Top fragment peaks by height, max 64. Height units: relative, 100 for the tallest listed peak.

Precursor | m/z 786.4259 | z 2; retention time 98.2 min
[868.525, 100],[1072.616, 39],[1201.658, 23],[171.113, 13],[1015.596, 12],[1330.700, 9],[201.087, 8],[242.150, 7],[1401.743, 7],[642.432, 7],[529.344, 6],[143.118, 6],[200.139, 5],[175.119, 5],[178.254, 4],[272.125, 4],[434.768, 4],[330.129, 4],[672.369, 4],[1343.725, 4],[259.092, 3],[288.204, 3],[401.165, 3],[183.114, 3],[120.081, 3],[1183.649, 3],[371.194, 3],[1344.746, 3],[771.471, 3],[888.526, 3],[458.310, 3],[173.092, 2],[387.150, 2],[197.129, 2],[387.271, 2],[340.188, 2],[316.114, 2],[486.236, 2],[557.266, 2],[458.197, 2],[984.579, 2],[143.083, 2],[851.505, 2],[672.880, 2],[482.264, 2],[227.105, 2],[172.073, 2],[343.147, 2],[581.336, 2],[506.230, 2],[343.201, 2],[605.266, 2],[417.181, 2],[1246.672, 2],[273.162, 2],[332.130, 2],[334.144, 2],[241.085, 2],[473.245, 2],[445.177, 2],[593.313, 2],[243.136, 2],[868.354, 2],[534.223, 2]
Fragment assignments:
y1: 175.12
y2: 288.20
y3: 387.27
y4: 458.31
y5: 529.34
y6: 642.43
y7: 771.47
y8: 868.53
y8²⁺: 434.77
y9: 1015.60
y10: 1072.62
y11: 1201.66
y12: 1330.70
y13: 1401.74
b2: 171.11
b3: 242.15
b4: 371.19
y8-NH3: 851.51
y11-H2O: 1183.65
a2: 143.12
int AA: 143.08
int AE-CO: 173.09
int AE: 201.09
int PE: 227.11
int EI: 243.14
int EE: 259.09
int AAE: 272.13
int EEG: 316.11
int AEE: 330.13
int PEI: 340.19
int AEEG: 387.15
int AAEE: 401.17
int PEIAA: 482.26
Imm-F: 120.08
First choice: VAAEEGFPEIAAVLR
Reliability: 0.99
Modifications: none; Elemental formula: C71H114N18O22; Bond coverage: 13 of 14; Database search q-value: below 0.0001; Order not fixed by the main ion series: V1-A2

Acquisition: Origin (species): Moorella thermoacetica ATCC 39073. The sample: strain: ATCC 39073. Enzymatic digestion was performed using trypsin. The peptide ions were fragmented by HCD; the mass spectrometer was Orbitrap Fusion Lumos.